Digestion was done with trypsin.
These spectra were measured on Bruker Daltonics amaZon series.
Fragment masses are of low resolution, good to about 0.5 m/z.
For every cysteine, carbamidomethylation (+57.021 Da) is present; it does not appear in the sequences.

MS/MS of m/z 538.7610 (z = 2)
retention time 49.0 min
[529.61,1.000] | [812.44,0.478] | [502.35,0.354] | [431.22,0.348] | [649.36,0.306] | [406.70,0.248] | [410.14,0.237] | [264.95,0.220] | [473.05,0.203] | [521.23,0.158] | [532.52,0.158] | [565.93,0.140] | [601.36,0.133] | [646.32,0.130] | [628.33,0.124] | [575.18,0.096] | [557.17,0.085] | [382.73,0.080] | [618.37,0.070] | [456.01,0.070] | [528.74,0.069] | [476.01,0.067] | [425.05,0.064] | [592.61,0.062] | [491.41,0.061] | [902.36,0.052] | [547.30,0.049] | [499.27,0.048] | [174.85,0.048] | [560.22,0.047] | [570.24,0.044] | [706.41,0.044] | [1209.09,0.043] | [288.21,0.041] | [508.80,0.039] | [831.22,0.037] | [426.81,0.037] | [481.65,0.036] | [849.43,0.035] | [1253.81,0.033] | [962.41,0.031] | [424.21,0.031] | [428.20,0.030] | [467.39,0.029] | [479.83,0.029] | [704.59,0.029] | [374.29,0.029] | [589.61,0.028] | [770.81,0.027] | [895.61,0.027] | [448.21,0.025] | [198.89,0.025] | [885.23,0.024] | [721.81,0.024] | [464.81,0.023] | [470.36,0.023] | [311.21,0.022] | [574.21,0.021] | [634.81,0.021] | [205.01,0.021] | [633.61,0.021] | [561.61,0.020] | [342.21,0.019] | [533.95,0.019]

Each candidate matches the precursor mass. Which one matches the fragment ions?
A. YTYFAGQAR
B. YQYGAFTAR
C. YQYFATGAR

A fits best.

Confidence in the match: 0.99
Marked peaks: 529.61: prec-H2O++ | 812.44: y7 | 502.35: y5 | 431.22: y4 | 649.36: y6 | 406.70: y7++ | 410.14: b3-H2O | 264.95: b2 | 646.32: b5 | 628.33: b5-H2O | 575.18: b4 | 557.17: b4-H2O | 618.37: a5 | 902.36: b8 | 547.30: a4 | 428.20: b3 | 374.29: y3